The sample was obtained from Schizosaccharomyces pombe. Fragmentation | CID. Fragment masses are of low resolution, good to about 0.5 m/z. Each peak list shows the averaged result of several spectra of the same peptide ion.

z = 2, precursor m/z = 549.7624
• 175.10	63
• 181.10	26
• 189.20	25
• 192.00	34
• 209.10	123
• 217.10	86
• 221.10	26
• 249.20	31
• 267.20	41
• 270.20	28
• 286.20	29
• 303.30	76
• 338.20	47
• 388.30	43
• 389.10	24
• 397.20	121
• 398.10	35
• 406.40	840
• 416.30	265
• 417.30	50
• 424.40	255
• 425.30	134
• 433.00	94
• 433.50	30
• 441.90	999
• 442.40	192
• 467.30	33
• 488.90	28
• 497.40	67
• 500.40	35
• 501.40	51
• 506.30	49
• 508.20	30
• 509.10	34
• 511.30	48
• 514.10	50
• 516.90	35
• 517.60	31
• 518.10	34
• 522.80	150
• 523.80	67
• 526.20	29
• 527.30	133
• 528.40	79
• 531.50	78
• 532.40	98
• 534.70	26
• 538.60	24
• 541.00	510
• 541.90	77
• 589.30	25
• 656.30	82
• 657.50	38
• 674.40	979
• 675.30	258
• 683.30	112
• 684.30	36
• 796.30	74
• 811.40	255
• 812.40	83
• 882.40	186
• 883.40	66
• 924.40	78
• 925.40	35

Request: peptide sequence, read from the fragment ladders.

With a charge of 2+, the precursor at m/z 549.7624 amounts to 1097.510 Da as a neutral molecule.

y ladder, starting at 19.018 for water plus a proton, read from the C-terminus:
y1 175.10: +156.08 = R
y2 303.30: +128.20 = K/Q
y3 416.30: +113.00 = L/I
y5 674.40: +258.10 = possibly E + E
y6 811.40: +137.00 = H
y7 882.40: +71.00 = A
MH+ exceeds the last y ion by 216.12, corresponding to possibly C + L/I, or D + T, or E + S

b series, N-terminal residue first, counted from a proton (1.007):
b2 217.10: +216.09 = possibly C + L/I, or D + T, or E + S
b 683.30: +466.20 = an unresolved gap
b 796.30: +113.00 = L/I
b 924.40: +128.10 = K/Q
The last b ion falls 156.11 short of MH+ minus water, which corresponds to R

What the steps support is [216.09]AH[258.10]L(K/Q)R; they leave the rest open. Any L could be I.

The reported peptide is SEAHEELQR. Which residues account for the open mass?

- SE: calculated 216.075, observed 216.09
- EE: calculated 258.085, observed 258.10
Total: 1097.510 Da calculated, 1097.510 Da from the precursor.

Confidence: 99%
Matched peaks: 441.90 [y_7^2] | 674.40 [y_5] | 406.40 [y_6^2] | 541.00 [precursor-18^2] | 416.30 [y_3] | 675.30 [y_5 iso1] | 811.40 [y_6] | 882.40 [y_7] | 527.30 [y_4-18] | 397.20 [a_4 or y_6-18^2] | 683.30 [b_6] | 217.10 [b_2] | 812.40 [y_6 iso1] | 656.30 [y_5-18] | 924.40 [b_8] | 303.30 [y_2] | 796.30 [b_7] | 883.40 [y_7 iso1] | 175.10 [y_1] | 417.30 [y_3 iso1] | 506.30 [y_8^2] | 684.30 [b_6 iso1] | 925.40 [b_8 iso1] | 286.20 [y_2-17] | 270.20 [b_3-18] | 189.20 [a_2]